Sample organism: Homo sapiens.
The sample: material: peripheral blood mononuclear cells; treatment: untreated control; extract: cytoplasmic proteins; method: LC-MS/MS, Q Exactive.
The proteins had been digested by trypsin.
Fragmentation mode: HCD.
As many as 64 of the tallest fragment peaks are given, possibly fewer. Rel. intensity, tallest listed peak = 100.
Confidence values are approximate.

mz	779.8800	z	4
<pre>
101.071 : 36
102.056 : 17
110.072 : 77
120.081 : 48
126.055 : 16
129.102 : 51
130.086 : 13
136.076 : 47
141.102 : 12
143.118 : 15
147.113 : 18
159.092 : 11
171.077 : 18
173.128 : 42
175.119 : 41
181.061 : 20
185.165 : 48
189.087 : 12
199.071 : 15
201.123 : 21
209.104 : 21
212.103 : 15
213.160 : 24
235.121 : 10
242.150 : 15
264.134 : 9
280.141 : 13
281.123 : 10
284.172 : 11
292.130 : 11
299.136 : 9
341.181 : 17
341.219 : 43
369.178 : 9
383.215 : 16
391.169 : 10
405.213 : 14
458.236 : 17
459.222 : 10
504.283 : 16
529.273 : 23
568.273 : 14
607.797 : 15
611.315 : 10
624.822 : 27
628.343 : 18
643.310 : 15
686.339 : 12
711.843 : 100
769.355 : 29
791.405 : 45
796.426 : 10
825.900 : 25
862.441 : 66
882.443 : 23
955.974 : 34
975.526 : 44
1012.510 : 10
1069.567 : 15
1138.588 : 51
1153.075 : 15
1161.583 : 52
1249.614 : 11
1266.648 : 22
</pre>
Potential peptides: {"ESGLQAAHPNSIFLIDHAWTC(+57.02)RVEHAR with an M+1 precursor": "50%", "ESGLQ(+0.98)AAHPNSIFLIDHAWTC(+57.02)RVEHAR": "25%", "ESGLQAAHPN(+0.98)SIFLIDHAWTC(+57.02)RVEHAR": "15%"}
Protein's organism: Homo sapiens
Peak labels for the leading candidate: 711.843 (y(11)++), 110.072 (immonium H), 1161.583 (y(19)++), 120.081 (immonium F), 175.119 (y(1)), 101.071 (immonium Q), 955.974 (y(15)++), 769.355 (y(12)++), 825.900 (y(13)++), 882.443 (y(14)++), 102.056 (a(1)), 383.215 (y(3)), 1153.075 (y(19)-NH3++), 199.071 (b(2)-H2O), 607.797 (y(9)++), 643.310 (y(10)++), 568.273 (b(6)-H2O), 280.141 (int(AAH)), 189.087 (a(2)), 159.092 (immonium W), 281.123 (int(PNS-H2O)), 1012.510 (y(16)++), 299.136 (int(PNS)), 369.178 (b(4)-H2O)